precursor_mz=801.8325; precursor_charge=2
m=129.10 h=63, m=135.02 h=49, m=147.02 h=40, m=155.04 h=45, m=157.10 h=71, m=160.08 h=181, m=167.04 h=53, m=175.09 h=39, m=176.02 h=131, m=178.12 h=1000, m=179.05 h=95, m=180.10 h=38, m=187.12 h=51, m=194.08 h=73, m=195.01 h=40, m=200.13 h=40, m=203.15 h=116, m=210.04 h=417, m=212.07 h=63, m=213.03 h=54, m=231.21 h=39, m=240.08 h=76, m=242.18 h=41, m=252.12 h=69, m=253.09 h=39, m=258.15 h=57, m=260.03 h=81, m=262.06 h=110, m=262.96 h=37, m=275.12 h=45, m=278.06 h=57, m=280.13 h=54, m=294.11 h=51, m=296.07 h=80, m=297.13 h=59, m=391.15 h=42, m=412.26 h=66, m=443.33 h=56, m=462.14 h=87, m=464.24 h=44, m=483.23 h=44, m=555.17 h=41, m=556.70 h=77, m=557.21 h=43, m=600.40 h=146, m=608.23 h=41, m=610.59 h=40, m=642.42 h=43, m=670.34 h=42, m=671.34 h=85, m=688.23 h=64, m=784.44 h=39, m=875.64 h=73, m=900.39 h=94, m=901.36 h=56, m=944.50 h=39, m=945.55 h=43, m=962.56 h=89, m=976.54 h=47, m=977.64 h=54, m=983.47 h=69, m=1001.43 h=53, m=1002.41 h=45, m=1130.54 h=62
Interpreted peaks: y2 (203.15), b3-H2O (280.13), b5-H2O (555.17), b6-H2O (670.34), b6 (688.23), b8 (900.39), b8 iso1 (901.36), b9-H2O (983.47), b9 (1001.43), b10 (1130.54)
Match: EPAC(+57.02)DDPDTEQAALA, probable, 85%; else other, unlikely, 15%
Formula: C64H99N17O29S | Monoisotopic mass: 1601.6515 Da | Explained intensity: 12% | Backbone bonds with an ion: 5 of 14 | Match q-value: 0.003 | Neutral mass: 1601.650 Da | Stretches of unproven order: E1-D6, P7-D8, Q11-A13, L14-A15

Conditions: Proteins were cut into peptides with trypsin. Fragmentation was done with HCD. Fragment tolerance: 0.5 m/z.